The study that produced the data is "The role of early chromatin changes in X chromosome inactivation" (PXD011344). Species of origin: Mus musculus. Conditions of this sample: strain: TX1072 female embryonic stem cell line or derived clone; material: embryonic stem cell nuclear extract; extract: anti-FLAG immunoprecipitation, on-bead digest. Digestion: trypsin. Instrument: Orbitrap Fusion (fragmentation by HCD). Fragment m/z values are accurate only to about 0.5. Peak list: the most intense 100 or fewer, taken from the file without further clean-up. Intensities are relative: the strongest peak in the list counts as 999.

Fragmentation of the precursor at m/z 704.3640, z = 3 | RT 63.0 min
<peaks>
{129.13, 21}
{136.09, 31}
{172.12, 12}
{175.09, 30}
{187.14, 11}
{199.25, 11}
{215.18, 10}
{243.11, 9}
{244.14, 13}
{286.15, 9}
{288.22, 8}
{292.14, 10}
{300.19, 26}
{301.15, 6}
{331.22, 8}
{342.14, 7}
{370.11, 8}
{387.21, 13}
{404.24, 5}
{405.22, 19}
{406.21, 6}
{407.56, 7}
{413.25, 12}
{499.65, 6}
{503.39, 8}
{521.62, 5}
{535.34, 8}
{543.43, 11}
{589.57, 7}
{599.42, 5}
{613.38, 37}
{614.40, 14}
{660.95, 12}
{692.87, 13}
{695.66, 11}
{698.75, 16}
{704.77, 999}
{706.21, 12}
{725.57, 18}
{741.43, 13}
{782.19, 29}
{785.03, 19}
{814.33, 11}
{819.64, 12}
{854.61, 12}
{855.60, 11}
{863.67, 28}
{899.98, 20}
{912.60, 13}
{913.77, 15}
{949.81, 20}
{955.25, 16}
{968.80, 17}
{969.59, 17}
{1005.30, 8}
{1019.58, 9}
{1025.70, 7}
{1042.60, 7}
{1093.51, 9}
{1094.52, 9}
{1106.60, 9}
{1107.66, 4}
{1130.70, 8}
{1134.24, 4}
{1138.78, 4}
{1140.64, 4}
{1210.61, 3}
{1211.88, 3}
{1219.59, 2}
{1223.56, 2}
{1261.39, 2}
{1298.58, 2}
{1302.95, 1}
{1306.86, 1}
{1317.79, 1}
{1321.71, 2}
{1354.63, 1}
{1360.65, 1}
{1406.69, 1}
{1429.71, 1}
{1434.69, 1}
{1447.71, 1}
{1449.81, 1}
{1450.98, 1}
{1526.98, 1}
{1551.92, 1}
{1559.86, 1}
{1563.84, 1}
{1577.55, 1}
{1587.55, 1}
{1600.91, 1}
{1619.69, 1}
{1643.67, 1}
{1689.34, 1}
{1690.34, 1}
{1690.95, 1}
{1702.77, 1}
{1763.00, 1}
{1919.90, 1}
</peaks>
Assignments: {"136.09": "immonium Y", "175.09": "y1", "288.22": "y2", "342.14": "y3-NH3", "499.65": "b8++", "521.62": "y9++", "535.34": "b9++", "543.43": "y5", "698.75": "precursor-H2O+++", "785.03": "b13++", "814.33": "y7", "899.98": "y15++", "912.60": "b16++", "949.81": "y16++", "968.80": "b17++", "1042.60": "y9", "1210.61": "y11-NH3"}
Suggested sequence: GRVYNYMNAVERDLAALR, secure, 98%
Modified residues: none | Bonds covered: 8 of 17 | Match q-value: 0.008 | Source protein: Cytospin-A (Specc1l, Q2KN98) | Residues: 806-823